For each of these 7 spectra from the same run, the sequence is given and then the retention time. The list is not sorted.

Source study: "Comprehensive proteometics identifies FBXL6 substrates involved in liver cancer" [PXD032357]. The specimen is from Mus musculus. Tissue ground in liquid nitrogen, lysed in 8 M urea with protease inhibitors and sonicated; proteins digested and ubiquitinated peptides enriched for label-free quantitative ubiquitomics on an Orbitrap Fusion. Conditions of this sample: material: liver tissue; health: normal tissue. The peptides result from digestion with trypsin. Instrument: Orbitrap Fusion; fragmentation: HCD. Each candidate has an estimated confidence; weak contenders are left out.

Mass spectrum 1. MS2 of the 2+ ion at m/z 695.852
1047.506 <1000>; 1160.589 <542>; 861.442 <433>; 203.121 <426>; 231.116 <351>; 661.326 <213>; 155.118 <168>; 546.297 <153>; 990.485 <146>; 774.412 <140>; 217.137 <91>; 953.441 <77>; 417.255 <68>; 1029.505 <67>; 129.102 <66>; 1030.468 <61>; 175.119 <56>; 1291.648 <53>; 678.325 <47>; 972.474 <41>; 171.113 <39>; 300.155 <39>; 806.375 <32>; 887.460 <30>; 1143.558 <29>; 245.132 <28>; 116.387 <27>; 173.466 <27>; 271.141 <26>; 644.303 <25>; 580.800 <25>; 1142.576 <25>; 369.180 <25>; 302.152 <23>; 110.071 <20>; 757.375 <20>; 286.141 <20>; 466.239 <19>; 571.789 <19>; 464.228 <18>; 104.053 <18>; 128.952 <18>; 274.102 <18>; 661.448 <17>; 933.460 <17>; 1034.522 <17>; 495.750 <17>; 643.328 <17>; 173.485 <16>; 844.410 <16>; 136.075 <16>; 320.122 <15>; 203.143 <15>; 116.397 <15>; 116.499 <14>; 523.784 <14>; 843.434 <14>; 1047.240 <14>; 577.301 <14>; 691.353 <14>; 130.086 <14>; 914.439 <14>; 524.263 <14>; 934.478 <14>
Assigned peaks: {"y1": 175.119, "y2": 417.255, "y3": 546.297, "y4": 661.326, "y5": 774.412, "y6": 861.442, "y7": 990.485, "y7++": 495.750, "y8": 1047.506, "y8++": 524.263, "y9": 1160.589, "y9++": 580.800, "y10": 1291.648, "b2": 231.116, "y4-NH3": 644.303, "y5-NH3": 757.375, "y6-H2O": 843.434, "y6-NH3": 844.410, "y7-H2O": 972.474, "y8-H2O": 1029.505, "y8-NH3": 1030.468, "y9-H2O": 1142.576, "y9-NH3": 1143.558, "y9-H2O++": 571.789, "a2": 203.121, "internal IG": 171.113, "internal MI-CO": 217.137, "internal MI": 245.132, "internal GES": 274.102, "internal IGE": 300.155, "internal MIG": 302.152, "Imm-M": 104.053}
Sequences that fit:
- VMIGESIDEK[+114.0429]R	near certain, 99%
tR = 12.4 min

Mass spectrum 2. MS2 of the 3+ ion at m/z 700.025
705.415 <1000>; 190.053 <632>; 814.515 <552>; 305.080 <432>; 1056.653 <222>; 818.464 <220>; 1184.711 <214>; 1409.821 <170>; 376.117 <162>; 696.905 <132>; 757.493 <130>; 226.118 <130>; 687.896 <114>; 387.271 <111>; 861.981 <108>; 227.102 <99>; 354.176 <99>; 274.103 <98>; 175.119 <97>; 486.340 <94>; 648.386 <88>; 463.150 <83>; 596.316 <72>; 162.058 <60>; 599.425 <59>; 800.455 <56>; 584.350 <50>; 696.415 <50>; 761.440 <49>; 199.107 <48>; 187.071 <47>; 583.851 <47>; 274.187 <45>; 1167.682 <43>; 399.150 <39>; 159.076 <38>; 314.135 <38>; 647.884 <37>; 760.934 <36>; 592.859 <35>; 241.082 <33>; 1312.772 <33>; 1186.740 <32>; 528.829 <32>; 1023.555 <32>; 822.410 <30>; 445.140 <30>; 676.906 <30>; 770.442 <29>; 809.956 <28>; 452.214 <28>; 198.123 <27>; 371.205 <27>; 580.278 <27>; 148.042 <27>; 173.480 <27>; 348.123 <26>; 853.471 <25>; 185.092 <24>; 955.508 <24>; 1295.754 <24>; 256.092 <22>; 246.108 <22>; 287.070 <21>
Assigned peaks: {"y1": 175.119, "y2": 274.187, "y3": 387.271, "y4": 486.340, "y5": 599.425, "y7": 757.493, "y8": 814.515, "y9": 1056.653, "y9++": 528.829, "y10": 1184.711, "y10++": 592.859, "y11": 1312.772, "y12": 1409.821, "y12++": 705.415, "y14++": 818.464, "y15++": 861.981, "b1": 190.053, "b2": 305.080, "b3": 376.117, "b4": 463.150, "y10-NH3": 1167.682, "y10-H2O++": 583.851, "y10-NH3++": 584.350, "y11-NH3": 1295.754, "y11-H2O++": 647.884, "y12-H2O++": 696.415, "y12-NH3++": 696.905, "y13-H2O++": 760.934, "y14-NH3++": 809.956, "y15-NH3++": 853.471, "b2-CH4SO": 241.082, "b2-H2O": 287.070, "b4-CH4SO": 399.150, "b4-H2O": 445.140, "a1": 162.058, "a3": 348.123, "internal AS": 159.076, "internal SP": 185.092, "internal DA": 187.071, "internal PQ-CO": 198.123, "internal PE-CO": 199.107, "internal PQ": 226.118, "internal PE": 227.102, "internal DAS-H2O": 256.092, "internal DAS": 274.103, "internal SPE": 314.135, "internal PQQ": 354.176, "internal QK[+114.0429]": 371.205, "internal PEPQ": 452.214, "internal PQQK[+114.0429]": 596.316, "internal PEPQQK[+114.0429]": 822.410, "y13-H2O++ isotope": 761.440}
Sequences that fit:
- [+42.0106]-M[+15.9949]DASPEPQQK[+114.0429]GGTLVLVR	near certain, 99%
tR = 22.8 min

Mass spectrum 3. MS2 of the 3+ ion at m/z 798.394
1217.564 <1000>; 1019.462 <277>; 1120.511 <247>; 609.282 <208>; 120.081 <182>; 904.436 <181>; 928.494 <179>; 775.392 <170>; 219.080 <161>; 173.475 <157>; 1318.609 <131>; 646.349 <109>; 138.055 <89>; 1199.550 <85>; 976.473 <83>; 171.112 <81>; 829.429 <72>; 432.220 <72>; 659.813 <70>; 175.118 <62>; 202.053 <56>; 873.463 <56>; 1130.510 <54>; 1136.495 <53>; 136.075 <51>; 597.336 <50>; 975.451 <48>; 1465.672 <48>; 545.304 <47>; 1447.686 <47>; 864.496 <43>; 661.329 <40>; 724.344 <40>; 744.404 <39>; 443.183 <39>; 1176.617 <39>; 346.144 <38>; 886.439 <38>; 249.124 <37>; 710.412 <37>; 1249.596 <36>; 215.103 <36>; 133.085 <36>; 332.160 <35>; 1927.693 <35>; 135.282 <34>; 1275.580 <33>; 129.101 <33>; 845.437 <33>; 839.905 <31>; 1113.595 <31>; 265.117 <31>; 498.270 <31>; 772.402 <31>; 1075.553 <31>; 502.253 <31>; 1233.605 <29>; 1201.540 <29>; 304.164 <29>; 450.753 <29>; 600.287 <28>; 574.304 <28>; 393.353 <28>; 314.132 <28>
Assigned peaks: {"y1": 175.118, "y2": 304.164, "y3": 432.220, "y4": 545.304, "y5": 646.349, "y6": 775.392, "y7": 904.436, "y8": 1019.462, "y9": 1120.511, "y10": 1217.564, "y10++": 609.282, "y11": 1318.609, "y11++": 659.813, "y12": 1465.672, "b2": 219.080, "b3": 332.160, "b4": 574.304, "b5": 661.329, "b7": 829.429, "b8": 928.494, "b9": 1075.553, "b10": 1176.617, "y7-H2O": 886.439, "y10-H2O": 1199.550, "y10-H2O++": 600.287, "y12-H2O": 1447.686, "y12-H2O++": 724.344, "b5-CH4SO": 597.336, "b8-CH4SO": 864.496, "internal AV": 171.112, "internal FT": 249.124, "internal PTD": 314.132, "internal K[+114.0429]SPA": 498.270, "Imm-F": 120.081}
Sequences that fit:
- AM[+15.9949]IK[+114.0429]SPAVFTPTDEETIQER	near certain, 99%
tR = 23.4 min

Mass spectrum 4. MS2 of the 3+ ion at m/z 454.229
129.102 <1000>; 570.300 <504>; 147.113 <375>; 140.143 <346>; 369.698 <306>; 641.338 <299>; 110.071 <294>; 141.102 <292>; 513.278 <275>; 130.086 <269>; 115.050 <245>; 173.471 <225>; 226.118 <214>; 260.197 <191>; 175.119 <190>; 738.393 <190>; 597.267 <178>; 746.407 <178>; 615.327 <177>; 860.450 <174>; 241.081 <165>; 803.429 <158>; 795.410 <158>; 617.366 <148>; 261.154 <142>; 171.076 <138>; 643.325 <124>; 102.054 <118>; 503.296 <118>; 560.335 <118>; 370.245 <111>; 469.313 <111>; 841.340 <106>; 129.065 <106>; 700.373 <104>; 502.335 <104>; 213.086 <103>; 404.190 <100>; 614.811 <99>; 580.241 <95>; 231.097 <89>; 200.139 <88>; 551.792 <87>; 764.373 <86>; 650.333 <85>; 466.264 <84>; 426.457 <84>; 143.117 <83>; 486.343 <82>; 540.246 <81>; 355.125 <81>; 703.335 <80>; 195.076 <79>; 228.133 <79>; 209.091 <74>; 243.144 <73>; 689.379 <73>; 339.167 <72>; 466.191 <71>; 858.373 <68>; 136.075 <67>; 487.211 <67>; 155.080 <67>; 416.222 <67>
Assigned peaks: {"y1": 147.113, "y2": 260.197, "y3": 502.335, "y4": 617.366, "y5": 746.407, "y6": 803.429, "y7": 860.450, "y9++": 551.792, "y1-H2O": 129.102, "y1-NH3": 130.086, "b2-H2O": 241.081, "b3-H2O": 355.125, "b5-H2O": 540.246, "b6-H2O": 597.267, "b8-H2O": 841.340, "a1": 102.054, "a2": 231.097, "internal KGG": 243.144}
Sequences that fit:
- EENKGGEDK[+114.0429]LK	near certain, 99%
tR = 3.9 min

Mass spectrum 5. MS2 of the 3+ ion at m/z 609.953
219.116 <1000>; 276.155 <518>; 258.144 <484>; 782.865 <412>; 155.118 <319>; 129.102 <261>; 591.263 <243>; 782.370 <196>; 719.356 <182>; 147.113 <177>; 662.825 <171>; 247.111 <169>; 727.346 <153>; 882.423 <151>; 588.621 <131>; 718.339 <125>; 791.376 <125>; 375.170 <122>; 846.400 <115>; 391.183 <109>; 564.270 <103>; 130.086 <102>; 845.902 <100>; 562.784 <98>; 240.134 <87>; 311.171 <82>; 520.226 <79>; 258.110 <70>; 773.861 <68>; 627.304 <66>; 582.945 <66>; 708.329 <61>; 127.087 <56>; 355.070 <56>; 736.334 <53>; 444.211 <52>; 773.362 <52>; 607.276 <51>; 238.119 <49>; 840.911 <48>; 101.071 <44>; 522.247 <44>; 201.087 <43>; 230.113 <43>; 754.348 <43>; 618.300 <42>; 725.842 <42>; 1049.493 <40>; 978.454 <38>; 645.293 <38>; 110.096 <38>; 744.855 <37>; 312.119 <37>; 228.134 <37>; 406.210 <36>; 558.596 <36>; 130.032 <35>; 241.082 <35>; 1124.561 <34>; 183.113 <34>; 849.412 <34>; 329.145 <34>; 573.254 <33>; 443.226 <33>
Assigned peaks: {"y1": 147.113, "y2": 276.155, "y3": 391.183, "y4": 520.226, "y5": 591.263, "y6": 719.356, "y7": 882.423, "y8": 1124.561, "y8++": 562.784, "y9++": 627.304, "y10++": 662.825, "y11++": 727.346, "y12++": 791.376, "y13++": 840.911, "b2": 247.111, "b3": 375.170, "y1-H2O": 129.102, "y1-NH3": 130.086, "y2-H2O": 258.144, "y5-H2O": 573.254, "y9-H2O++": 618.300, "y11-H2O++": 718.339, "y12-H2O++": 782.370, "y12-NH3++": 782.865, "b2-CH4SO": 183.113, "b3-CH4SO": 311.171, "a2": 219.116, "precursor-CH4SO+++": 588.621, "internal EA": 201.087, "internal VQ": 228.134, "internal QE-CO": 230.113, "internal QE": 258.110, "internal QEA": 329.145, "internal K[+114.0429]Y": 406.210, "internal AEK[+114.0429]": 443.226, "internal KAED": 444.211, "Imm-Q": 101.071}
Sequences that fit:
- M[+15.9949]VQEAEK[+114.0429]YKAEDEK	near certain, 99%
tR = 4.8 min

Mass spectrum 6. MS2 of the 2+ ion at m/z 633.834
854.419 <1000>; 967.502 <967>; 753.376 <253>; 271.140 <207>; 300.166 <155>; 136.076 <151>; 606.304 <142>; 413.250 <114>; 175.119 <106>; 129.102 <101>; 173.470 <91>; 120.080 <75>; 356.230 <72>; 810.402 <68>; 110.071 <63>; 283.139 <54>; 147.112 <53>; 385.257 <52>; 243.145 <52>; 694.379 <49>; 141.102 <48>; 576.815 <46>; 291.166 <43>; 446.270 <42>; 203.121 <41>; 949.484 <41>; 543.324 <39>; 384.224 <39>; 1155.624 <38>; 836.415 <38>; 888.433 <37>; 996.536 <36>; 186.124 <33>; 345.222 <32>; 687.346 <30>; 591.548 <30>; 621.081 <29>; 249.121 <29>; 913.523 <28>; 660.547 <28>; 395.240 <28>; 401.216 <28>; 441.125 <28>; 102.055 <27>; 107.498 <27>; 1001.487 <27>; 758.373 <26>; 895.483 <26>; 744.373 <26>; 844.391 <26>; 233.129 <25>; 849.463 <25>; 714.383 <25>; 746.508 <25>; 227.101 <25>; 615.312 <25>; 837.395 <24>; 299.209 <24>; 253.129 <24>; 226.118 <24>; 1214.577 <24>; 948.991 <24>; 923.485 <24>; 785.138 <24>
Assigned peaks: {"y1": 175.119, "y3": 345.222, "y4": 446.270, "y5": 606.304, "y6": 753.376, "y7": 854.419, "y8": 967.502, "b2": 300.166, "b3": 413.250, "y7-H2O": 836.415, "y7-NH3": 837.395, "y8-H2O": 949.484, "b2-NH3": 283.139, "b3-H2O": 395.240, "a3": 385.257, "internal TF": 249.121, "internal K[+114.0429]I": 356.230, "Imm-F": 120.080}
Sequences that fit:
- GK[+114.0429]ITFC[+57.0215]TGIR	near certain, 99%
tR = 15.8 min

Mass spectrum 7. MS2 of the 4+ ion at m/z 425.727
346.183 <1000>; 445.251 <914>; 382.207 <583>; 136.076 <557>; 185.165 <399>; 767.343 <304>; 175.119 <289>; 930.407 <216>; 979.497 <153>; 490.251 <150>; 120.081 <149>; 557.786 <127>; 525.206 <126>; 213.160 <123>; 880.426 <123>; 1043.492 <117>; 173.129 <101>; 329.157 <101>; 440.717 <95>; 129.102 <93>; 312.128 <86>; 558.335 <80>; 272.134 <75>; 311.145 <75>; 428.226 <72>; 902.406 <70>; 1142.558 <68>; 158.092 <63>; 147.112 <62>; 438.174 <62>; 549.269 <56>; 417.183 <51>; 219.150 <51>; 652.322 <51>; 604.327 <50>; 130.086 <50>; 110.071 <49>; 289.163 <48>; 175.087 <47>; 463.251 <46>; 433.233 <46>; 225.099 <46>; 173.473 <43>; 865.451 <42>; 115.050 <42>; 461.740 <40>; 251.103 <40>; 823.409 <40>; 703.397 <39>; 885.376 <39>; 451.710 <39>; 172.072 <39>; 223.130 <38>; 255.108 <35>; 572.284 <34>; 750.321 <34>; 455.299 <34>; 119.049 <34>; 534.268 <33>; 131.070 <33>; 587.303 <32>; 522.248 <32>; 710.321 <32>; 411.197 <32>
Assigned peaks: {"y1": 175.119, "y2": 289.163, "y3": 346.183, "y4": 445.251, "y4++": 223.130, "y5": 558.335, "b2": 213.160, "b3": 455.299, "b8": 979.497, "b8++": 490.251, "b9": 1142.558, "y1-NH3": 158.092, "y2-NH3": 272.134, "y3-NH3": 329.157, "y4-NH3": 428.226, "b3-H2O++": 219.150, "a2": 185.165, "internal GN": 172.072, "internal SH": 225.099, "internal HGQD": 438.174, "Imm-H": 110.071, "Imm-Y": 136.076}
Sequences that fit:
- VLK[+114.0429]SHGQDYLVGNR	near certain, 99%
tR = 9.1 min